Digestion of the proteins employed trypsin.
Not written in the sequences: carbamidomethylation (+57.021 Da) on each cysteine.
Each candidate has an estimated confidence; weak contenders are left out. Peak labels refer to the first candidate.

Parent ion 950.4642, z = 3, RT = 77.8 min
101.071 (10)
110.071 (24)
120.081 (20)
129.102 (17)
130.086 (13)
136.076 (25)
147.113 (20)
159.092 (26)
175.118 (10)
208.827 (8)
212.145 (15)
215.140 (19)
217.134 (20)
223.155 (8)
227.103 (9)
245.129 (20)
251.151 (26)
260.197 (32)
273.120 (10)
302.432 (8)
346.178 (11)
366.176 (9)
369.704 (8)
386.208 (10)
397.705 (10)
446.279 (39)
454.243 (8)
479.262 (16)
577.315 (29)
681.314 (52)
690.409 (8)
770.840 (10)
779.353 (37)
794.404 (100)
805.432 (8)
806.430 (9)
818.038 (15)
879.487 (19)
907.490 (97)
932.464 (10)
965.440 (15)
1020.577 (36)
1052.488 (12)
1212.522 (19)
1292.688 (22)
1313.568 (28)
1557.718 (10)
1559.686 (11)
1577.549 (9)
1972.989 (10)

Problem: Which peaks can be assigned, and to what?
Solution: y1 +K (147.113), y2 +L (260.197), y3 +W (446.279), y4 +M (577.315), y5 +I (690.409), y6 +D (805.432), y7 +C (965.440), y8 +S (1052.488), y9 +C (1212.522), y10 +T (1313.568), y12 +PF (1557.718), y12(2+) (779.353), b2 +HL (251.151), b3 +D (366.176), b4 +L (479.262), b6 +SD (681.314), b7 +L (794.404), b7(2+) (397.705), b8 +I (907.490), b8(2+) (454.243), b9 +L (1020.577), b12 +TGN (1292.688), y1-18 (129.102), y1-17 (130.086), y12-17(2+) (770.840), a2 (223.155), int. LT (215.140), int. PF-28 (217.134), int. PF (245.129), int. TGN (273.120), int. PFT (346.178), H immonium (110.071), F immonium (120.081), W immonium (159.092)

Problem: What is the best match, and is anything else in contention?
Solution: HLDLSDLILTGNPFTCSCDIMWLK, probability 0.99